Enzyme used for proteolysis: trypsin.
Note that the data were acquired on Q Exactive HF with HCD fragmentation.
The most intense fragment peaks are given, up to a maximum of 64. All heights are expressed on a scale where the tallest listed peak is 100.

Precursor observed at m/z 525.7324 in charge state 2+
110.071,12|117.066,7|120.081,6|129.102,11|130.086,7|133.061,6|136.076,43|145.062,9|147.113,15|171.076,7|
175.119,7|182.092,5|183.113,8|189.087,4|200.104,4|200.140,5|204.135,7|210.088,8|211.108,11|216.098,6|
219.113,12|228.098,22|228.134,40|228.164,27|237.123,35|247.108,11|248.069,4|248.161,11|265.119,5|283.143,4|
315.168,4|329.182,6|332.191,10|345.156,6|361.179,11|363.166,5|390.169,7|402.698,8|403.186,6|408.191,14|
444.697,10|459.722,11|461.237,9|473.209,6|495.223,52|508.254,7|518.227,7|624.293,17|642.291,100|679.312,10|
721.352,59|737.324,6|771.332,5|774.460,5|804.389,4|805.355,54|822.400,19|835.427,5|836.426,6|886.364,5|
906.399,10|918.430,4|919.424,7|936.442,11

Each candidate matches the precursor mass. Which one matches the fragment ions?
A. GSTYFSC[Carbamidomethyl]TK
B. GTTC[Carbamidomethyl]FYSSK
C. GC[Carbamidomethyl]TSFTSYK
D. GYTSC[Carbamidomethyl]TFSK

Result: A, GSTYFSC[Carbamidomethyl]TK.

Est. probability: 0.99
Fragment assignments: y5 (642.291), y6 (805.355), y4 (495.223), imm(Y) (136.076), int TY-28 (237.123), b3-18 (228.098), y1 (147.113), y3 (408.191), int TY-18 (247.108), y1-18 (129.102), y2 (248.161), y7 (906.399), y7-18^2+ (444.697), b2 (145.062), int ST-18 (171.076), a2 (117.066), y1-17 (130.086), y6^2+ (403.186), imm(F) (120.081), int TY (265.119), int ST (189.087), int SC[Carbamidomethyl] (248.069)